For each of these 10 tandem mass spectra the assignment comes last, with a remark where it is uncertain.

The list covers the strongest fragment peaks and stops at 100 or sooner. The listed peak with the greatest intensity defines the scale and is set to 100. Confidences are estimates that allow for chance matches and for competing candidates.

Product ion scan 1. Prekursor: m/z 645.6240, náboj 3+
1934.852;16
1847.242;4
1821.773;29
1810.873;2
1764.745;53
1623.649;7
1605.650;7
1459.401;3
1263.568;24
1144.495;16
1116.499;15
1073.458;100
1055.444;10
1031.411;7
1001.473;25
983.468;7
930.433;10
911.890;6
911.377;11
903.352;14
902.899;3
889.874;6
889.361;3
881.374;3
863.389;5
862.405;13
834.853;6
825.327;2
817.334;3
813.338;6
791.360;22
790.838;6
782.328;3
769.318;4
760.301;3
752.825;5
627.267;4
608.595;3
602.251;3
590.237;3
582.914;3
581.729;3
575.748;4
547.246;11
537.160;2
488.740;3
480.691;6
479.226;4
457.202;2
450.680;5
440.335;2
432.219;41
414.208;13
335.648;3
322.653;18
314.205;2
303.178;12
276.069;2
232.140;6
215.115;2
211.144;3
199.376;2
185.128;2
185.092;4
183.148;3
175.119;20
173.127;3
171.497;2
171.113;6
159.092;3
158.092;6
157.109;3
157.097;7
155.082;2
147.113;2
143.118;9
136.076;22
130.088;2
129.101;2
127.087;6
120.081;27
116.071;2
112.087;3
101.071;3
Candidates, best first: {"LGPSTFGIFDAFPDEAGR, carrying a calcium ion in place of two protons (+37.947 Da) at an undetermined site": "90%"}
Assigned peaks: 175.119 (y1), 232.140 (y2), 303.178 (y3), 432.219 (y4), 547.246 (y5), 322.653 (y6++), 791.360 (y7), 862.405 (y8), 581.729 (y10++), 790.838 (y14++), 1764.745 (y16), 1821.773 (y17), 171.113 (b2), 1073.458 (b10), 1144.495 (b11), 157.109 (y1-H2O), 158.092 (y1-NH3), 215.115 (y2-NH3), 414.208 (y4-H2O), 627.267 (y6-NH3), 782.328 (y14-NH3++), 1055.444 (b10-H2O), 143.118 (a2), 1116.499 (a11), 1934.852 (p), 127.087 (int. GP-CO), 155.082 (int. GP), 157.097 (int. PS-CO), 185.092 (int. PS), 112.087 (imm R-NH3), 120.081 (imm F)

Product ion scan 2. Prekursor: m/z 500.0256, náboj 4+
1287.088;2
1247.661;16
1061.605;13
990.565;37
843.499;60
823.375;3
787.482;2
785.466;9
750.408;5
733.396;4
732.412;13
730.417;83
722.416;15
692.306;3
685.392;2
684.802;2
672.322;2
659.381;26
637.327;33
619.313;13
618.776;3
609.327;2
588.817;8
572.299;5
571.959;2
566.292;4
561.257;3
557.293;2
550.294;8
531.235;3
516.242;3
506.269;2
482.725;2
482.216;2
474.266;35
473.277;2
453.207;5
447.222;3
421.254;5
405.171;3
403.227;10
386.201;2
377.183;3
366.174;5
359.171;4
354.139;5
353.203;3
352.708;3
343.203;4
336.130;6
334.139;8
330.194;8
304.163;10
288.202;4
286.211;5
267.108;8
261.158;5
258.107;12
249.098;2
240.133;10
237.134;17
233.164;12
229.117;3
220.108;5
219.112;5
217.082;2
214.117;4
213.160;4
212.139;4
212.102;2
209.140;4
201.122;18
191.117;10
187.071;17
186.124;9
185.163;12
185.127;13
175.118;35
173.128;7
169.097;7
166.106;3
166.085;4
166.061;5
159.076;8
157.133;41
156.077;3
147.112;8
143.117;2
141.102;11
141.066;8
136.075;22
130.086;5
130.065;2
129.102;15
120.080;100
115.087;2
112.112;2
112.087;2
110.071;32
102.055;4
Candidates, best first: {"ALVHESIADAFLAK[+57.0215]AVER": "90%"}
PTMs: carbamidomethylation on K14 | Precursor error: -0.4 ppm
Assigned peaks: 175.118 (y1), 304.163 (y2), 403.227 (y3), 474.266 (y4), 659.381 (y5), 330.194 (y5++), 730.417 (y6), 843.499 (y7), 990.565 (y8), 1061.605 (y9), 588.817 (y10++), 1247.661 (y11), 571.959 (y15+++), 185.127 (b2), 421.254 (b4), 550.294 (b5), 637.327 (b6), 750.408 (b7), 386.201 (y3-NH3), 619.313 (b6-H2O), 157.133 (a2), 609.327 (a6), 722.416 (a7), 159.076 (int. AD-CO), 173.128 (int. SI-CO), 185.163 (int. LV-CO), 187.071 (int. AD), 191.117 (int. AF-CO), 201.122 (int. SI), 209.140 (int. VH-CO), 213.160 (int. LV), 217.082 (int. ES), 219.112 (int. AF), 229.117 (int. VE), 233.164 (int. FL-CO), 237.134 (int. VH), 249.098 (int. HE-H2O), 258.107 (int. ADA), 261.158 (int. FL), 267.108 (int. HE), 334.139 (int. DAF), 336.130 (int. HES-H2O), 354.139 (int. HES), 366.174 (int. VHE), 447.222 (int. DAFL), 453.207 (int. VHES), 102.055 (imm E), 110.071 (imm H), 112.087 (imm R-NH3), 120.080 (imm F), 572.299 (y15+++ 13C)

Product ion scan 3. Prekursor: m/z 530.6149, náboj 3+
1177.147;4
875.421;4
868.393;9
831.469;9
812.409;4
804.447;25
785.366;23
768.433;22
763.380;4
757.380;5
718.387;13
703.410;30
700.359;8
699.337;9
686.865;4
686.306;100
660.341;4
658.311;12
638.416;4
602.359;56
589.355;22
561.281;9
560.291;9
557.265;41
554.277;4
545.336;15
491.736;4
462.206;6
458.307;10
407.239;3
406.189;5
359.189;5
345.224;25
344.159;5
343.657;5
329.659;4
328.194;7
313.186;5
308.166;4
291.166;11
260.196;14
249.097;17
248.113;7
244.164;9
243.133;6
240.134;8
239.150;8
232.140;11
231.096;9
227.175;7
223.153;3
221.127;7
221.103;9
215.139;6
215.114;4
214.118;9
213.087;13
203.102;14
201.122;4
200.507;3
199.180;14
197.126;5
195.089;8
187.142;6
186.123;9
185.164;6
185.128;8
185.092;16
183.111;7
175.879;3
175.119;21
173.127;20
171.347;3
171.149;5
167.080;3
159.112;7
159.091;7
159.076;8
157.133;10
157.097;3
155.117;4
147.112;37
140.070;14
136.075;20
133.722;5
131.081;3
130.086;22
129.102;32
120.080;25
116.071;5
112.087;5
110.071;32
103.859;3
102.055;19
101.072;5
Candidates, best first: {"VREGDEVTTGSILGR at M+1": "99%"}
PTMs: none
Assigned peaks: 175.119 (y1), 232.140 (y2), 345.224 (y3), 458.307 (y4), 545.336 (y5), 602.359 (y6), 703.410 (y7), 804.447 (y8), 557.265 (b5), 686.306 (b6), 343.657 (b6++), 785.366 (b7), 215.114 (y2-NH3), 328.194 (y3-NH3), 239.150 (b2-NH3), 120.080 (b2-NH3++), 699.337 (b14-NH3++), 658.311 (a6), 757.380 (a7), 359.189 (int. VTTG), 102.055 (imm E), 112.087 (imm R-NH3), 344.159 (b6++ 13C)

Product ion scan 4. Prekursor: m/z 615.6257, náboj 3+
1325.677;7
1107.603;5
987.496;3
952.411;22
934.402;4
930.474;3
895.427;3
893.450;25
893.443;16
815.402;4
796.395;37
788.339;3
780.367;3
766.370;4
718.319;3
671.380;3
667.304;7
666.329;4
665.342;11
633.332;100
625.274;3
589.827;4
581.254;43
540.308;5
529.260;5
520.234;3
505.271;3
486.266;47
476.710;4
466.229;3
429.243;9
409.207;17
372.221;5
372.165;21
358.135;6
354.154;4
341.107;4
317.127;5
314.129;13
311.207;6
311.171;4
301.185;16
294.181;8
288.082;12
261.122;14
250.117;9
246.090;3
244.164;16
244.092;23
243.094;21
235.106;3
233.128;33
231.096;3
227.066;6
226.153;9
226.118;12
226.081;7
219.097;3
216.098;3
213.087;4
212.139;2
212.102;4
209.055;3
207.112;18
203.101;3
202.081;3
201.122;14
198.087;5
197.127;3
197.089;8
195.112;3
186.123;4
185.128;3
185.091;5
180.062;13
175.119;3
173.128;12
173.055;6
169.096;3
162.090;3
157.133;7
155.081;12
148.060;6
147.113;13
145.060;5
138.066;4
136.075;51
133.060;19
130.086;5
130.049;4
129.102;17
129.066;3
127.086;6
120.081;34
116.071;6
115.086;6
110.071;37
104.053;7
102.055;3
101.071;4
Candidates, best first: {"YAHPPVN[+0.9840]GDPYFGGAGPK": "90%"}
PTMs: deamidation on N7 | Precursor error: +1.3 ppm
Assigned peaks: 147.113 (y1), 244.164 (y2), 301.185 (y3), 372.221 (y4), 429.243 (y5), 486.266 (y6), 633.332 (y7), 796.395 (y8), 893.450 (y9), 235.106 (b2), 372.165 (b3), 665.342 (b6), 780.367 (b7), 952.411 (b9), 476.710 (b9++), 129.102 (y1-H2O), 130.086 (y1-NH3), 226.153 (y2-H2O), 354.154 (b3-H2O), 934.402 (b9-H2O), 207.112 (a2), 101.071 (int. GA-CO), 127.086 (int. GP-CO), 129.066 (int. GA), 145.060 (int. N[+0.9840]G-CO), 155.081 (int. GP), 173.055 (int. N[+0.9840]G), 185.091 (int. DP-CO), 195.112 (int. PP), 197.127 (int. PV), 213.087 (int. DP), 226.118 (int. AGP), 233.128 (int. PY-CO), 261.122 (int. PY), 288.082 (int. N[+0.9840]GD), 294.181 (int. PPV), 409.207 (int. PPVN[+0.9840]), 466.229 (int. PPVN[+0.9840]G), 581.254 (int. PPVN[+0.9840]GD), 110.071 (imm H), 120.081 (imm F), 136.075 (imm Y)

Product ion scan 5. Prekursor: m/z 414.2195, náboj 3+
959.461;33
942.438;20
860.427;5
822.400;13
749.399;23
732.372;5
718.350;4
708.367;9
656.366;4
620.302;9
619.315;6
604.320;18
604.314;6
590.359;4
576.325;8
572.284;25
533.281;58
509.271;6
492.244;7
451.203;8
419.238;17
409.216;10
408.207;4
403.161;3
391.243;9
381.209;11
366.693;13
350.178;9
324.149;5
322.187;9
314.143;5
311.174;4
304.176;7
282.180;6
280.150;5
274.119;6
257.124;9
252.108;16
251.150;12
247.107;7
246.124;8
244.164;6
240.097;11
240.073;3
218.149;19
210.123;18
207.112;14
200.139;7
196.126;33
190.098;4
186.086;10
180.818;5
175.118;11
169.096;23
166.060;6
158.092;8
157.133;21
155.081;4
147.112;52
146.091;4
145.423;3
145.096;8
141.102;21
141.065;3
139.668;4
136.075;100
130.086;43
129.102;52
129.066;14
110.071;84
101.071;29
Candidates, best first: {"PAIHNAQQYAK": "99%"}
PTMs: none | Precursor error: +0.5 ppm
Assigned peaks: 147.112 (y1), 218.149 (y2), 381.209 (y3), 509.271 (y4), 708.367 (y6), 822.400 (y7), 959.461 (y8), 169.096 (b2), 282.180 (b3), 419.238 (b4), 210.123 (b4++), 533.281 (b5), 604.320 (b6), 732.372 (b7), 366.693 (b7++), 860.427 (b8), 129.102 (y1-H2O), 130.086 (y1-NH3), 200.139 (y2-H2O), 492.244 (y4-NH3), 620.302 (y5-NH3), 942.438 (y8-NH3), 141.102 (a2), 391.243 (a4), 576.325 (a6), 158.092 (int. NA-CO), 186.086 (int. NA), 251.150 (int. IH), 252.108 (int. HN), 257.124 (int. QQ), 314.143 (int. NAQ), 322.187 (int. AIH), 451.203 (int. HNAQ), 101.071 (imm Q), 110.071 (imm H), 136.075 (imm Y)

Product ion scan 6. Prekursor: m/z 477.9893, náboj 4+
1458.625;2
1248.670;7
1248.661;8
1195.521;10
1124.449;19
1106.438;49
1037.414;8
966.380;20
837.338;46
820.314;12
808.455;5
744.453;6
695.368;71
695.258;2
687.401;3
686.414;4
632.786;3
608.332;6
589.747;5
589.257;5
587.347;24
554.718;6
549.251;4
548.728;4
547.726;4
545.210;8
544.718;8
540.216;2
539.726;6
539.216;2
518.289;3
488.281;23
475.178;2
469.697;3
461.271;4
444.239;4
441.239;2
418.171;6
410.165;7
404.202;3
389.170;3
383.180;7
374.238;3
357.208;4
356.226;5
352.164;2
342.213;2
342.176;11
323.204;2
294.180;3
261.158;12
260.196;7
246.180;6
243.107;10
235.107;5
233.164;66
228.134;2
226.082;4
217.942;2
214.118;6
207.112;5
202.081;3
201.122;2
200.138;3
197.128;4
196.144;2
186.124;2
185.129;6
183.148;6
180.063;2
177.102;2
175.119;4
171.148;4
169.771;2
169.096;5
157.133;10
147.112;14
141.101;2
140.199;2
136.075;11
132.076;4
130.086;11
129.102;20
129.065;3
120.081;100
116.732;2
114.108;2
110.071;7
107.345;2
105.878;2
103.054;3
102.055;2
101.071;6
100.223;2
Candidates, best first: {"QIVTNAGDEASVVVNQVK and a calcium ion in place of two protons (+37.947 Da), position not fixed by the fragments": "90%"}
Assigned peaks: 147.112 (y1), 246.180 (y2), 374.238 (y3), 488.281 (y4), 587.347 (y5), 294.180 (y5++), 686.414 (y6), 837.338 (b8), 966.380 (b9), 1037.414 (b10), 1124.449 (b11), 129.102 (y1-H2O), 130.086 (y1-NH3), 356.226 (y3-H2O), 357.208 (y3-NH3), 632.786 (y12-H2O++), 323.204 (b3-H2O), 820.314 (b8-NH3), 1106.438 (b11-H2O), 101.071 (a1), 243.107 (int. NAG), 342.176 (int. VNQ), 102.055 (imm E)

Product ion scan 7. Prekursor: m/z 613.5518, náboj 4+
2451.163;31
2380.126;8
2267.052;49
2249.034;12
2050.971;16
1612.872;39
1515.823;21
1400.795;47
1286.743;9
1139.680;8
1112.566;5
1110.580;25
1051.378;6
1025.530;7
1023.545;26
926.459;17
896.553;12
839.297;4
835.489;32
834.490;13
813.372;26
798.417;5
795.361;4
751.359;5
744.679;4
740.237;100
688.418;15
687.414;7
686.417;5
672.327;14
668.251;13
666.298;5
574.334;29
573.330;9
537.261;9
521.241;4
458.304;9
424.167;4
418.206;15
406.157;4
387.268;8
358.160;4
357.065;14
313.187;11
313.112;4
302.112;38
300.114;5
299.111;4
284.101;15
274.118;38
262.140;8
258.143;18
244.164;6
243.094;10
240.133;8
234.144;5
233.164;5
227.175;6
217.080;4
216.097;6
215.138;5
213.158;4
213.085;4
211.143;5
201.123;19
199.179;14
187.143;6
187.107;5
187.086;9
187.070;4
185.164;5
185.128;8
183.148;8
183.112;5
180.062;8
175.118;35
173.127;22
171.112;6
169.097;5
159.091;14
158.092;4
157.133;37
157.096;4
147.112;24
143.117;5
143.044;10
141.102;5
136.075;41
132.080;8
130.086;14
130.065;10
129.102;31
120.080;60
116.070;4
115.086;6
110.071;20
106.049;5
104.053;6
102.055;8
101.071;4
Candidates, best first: {"ALSEGEDVPDNFSRPEVLAVLR with a calcium ion in place of two protons (+37.947 Da); the site is not settled": "90%"}
Assigned peaks: 175.118 (y1), 387.268 (y3), 458.304 (y4), 896.553 (y8), 1139.680 (y10), 1286.743 (y11), 1400.795 (y12), 1515.823 (y13), 1612.872 (y14), 2050.971 (y18), 2267.052 (y20), 2380.126 (y21), 185.128 (b2), 740.237 (b7), 839.297 (b8), 1051.378 (b10), 158.092 (y1-NH3), 798.417 (y14-NH3++), 2249.034 (y20-H2O), 157.133 (a2), 244.164 (a3), 2451.163 (p), 102.055 (imm E), 120.080 (imm F)

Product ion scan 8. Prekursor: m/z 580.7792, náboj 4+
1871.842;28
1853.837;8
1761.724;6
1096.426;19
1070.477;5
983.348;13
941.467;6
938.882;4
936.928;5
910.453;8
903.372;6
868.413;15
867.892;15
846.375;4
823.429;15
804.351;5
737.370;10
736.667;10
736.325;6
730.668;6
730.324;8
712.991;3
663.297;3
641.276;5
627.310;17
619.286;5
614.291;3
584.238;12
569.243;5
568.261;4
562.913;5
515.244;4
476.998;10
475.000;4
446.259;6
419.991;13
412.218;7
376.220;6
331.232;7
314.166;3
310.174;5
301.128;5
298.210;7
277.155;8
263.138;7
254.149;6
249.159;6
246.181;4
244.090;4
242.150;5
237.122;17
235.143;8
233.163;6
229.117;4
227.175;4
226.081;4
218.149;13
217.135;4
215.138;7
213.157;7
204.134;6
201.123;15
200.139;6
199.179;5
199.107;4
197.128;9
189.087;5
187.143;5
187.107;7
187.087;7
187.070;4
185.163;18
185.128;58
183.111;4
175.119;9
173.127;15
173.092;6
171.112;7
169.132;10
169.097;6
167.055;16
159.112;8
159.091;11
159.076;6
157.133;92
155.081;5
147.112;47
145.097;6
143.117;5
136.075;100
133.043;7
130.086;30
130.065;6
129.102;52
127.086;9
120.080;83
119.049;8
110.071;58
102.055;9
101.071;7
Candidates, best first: {"LATYHNQTEALVGFYQDLAK plus a calcium ion in place of two protons (+37.947 Da), site not determined": "90%"}
Assigned peaks: 147.112 (y1), 218.149 (y2), 331.232 (y3), 446.259 (y4), 941.467 (y8), 867.892 (y15++), 1871.842 (y16), 185.128 (b2), 1096.426 (b9), 584.238 (b10++), 129.102 (y1-H2O), 130.086 (y1-NH3), 200.139 (y2-H2O), 201.123 (y2-NH3), 1853.837 (y16-H2O), 157.133 (a2), 145.097 (int. AT-CO), 155.081 (int. AT-H2O), 173.092 (int. AT), 185.163 (int. LV-CO), 213.157 (int. LV), 229.117 (int. DL), 244.090 (int. QD), 301.128 (int. YH), 101.071 (imm Q), 110.071 (imm H), 120.080 (imm F), 136.075 (imm Y)

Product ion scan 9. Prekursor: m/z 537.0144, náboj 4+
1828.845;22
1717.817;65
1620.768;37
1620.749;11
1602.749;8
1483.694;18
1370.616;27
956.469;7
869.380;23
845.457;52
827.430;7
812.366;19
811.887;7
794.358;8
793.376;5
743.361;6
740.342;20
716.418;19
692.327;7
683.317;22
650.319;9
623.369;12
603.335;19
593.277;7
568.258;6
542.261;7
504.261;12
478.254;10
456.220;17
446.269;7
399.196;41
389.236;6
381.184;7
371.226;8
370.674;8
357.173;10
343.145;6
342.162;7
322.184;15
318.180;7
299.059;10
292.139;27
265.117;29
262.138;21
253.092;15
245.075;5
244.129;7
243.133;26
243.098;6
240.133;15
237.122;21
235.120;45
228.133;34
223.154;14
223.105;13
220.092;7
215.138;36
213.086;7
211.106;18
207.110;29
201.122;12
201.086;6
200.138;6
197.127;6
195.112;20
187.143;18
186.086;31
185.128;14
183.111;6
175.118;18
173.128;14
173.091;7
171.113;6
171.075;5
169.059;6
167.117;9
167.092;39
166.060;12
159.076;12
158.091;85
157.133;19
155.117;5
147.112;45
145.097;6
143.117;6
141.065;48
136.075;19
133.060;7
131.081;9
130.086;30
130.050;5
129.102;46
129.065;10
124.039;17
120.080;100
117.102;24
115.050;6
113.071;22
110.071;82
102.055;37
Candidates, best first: {"NALEPHISAETLEFH[+57.0215]HDK": "60%", "NALEPHISAETLEFHH[+57.0215]DK": "15%"}
Assigned peaks for the first candidate: 147.112 (y1), 262.138 (y2), 399.196 (y3), 593.277 (y4), 740.342 (y5), 370.674 (y5++), 869.380 (y6), 542.261 (y8++), 1370.616 (y11), 1483.694 (y12), 1620.768 (y13), 1717.817 (y14), 186.086 (b2), 129.102 (y1-H2O), 130.086 (y1-NH3), 244.129 (y2-H2O), 381.184 (y3-H2O), 1602.749 (y13-H2O), 1828.845 (y15-H2O), 169.059 (b2-NH3), 158.091 (a2), 102.055 (imm E), 110.071 (imm H), 120.080 (imm F)

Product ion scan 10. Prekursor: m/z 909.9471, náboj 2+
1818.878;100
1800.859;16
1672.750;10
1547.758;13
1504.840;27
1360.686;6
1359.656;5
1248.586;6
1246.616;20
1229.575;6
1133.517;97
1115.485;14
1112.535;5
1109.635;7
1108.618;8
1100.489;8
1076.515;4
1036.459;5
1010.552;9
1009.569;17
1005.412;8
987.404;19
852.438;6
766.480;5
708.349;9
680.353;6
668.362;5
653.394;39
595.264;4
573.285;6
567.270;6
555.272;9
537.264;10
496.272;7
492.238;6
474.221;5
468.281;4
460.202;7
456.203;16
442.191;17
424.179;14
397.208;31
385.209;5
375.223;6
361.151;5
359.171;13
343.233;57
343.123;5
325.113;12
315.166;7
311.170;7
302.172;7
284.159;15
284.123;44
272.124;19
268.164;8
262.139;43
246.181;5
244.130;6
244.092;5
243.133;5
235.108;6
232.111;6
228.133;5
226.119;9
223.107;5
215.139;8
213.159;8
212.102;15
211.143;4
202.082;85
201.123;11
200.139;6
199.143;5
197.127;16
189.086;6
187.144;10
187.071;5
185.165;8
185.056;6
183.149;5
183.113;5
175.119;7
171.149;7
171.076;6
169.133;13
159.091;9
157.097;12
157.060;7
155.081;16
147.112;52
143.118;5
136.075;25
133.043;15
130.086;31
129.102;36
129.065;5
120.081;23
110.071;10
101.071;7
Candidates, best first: {"VGDSTILPNFYNTLDK + a sodium ion in place of a proton (+21.982 Da) (site open)": "90%"}
Assigned peaks: 147.112 (y1), 284.123 (y2), 397.208 (y3), 1036.459 (y8), 1133.517 (y9), 567.270 (y9++), 1246.616 (y10), 680.353 (y11++), 1547.758 (y13), 157.097 (b2), 272.124 (b3), 460.202 (b5), 573.285 (b6), 1672.750 (b15), 130.086 (y1-NH3), 595.264 (y5-NH3), 1229.575 (y10-NH3), 442.191 (b5-H2O), 555.272 (b6-H2O), 668.362 (b7-H2O), 129.102 (a2), 244.130 (a3), 1818.878 (p), 284.159 (int. STI-H2O), 302.172 (int. STI), 359.171 (int. PNF), 120.081 (imm F), 136.075 (imm Y)

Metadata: The proteins underwent trypsin digestion. Spectra from Q Exactive. The software merged each recognised isotope cluster into one peak at charge 1.